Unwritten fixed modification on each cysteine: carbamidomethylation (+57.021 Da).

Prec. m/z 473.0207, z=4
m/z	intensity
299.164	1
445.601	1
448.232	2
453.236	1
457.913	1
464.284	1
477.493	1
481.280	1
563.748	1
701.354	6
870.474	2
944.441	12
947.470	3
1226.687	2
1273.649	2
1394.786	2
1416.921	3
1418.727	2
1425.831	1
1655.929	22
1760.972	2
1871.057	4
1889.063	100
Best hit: unknown
Precursor neutral mass: 1888.054 Da

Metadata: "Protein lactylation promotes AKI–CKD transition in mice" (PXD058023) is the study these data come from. Sample source (organism): Mus musculus. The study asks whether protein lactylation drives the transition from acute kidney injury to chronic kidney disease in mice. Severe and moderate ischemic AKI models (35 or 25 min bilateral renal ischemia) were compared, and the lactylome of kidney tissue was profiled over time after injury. Recorded for this sample: material: kidney. Cleavage enzyme: trypsin. The measurements were made on timsTOF Pro. Fragments with a clear isotope pattern were recalculated as singly charged ions.